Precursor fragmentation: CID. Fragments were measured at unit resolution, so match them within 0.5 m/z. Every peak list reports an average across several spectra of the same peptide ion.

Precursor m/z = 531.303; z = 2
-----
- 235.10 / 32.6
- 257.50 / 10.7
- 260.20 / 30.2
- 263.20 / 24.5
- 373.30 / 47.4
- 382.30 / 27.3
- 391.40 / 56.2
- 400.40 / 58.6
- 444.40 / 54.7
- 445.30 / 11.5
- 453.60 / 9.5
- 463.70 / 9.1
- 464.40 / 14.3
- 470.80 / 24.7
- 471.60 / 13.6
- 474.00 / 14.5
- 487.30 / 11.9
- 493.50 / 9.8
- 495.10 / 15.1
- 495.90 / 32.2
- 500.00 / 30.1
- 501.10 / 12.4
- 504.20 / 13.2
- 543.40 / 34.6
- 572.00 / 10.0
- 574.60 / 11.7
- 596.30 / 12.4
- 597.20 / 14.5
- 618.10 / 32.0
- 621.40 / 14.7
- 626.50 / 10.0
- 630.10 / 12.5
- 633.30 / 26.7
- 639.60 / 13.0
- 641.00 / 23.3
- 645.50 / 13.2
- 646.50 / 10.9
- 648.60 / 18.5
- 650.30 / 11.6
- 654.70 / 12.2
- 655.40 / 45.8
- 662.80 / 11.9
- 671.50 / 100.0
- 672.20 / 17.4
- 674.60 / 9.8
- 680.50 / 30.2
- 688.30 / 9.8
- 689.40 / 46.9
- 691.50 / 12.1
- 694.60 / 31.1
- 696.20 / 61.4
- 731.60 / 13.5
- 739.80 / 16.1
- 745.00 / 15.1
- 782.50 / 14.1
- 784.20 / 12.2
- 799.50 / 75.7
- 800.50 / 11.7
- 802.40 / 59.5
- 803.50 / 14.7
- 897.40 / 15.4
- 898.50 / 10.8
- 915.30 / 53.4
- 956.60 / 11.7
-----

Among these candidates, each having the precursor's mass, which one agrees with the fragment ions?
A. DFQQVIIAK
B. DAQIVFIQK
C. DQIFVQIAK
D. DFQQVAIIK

The answer is DFQQVAIIK, option D.

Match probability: 99%
Annotation: 235.10 -> a_2; 260.20 -> y_2; 263.20 -> b_2; 373.30 -> y_3; 400.40 -> y_7^2+; 444.40 -> y_4; 445.30 -> y_4 iso1; 474.00 -> y_8^2+; 543.40 -> y_5; 671.50 -> y_6; 689.40 -> b_6; 782.50 -> y_7-NH3; 799.50 -> y_7; 800.50 -> y_7 iso1; 802.40 -> b_7; 803.50 -> b_7 iso1; 897.40 -> b_8-H2O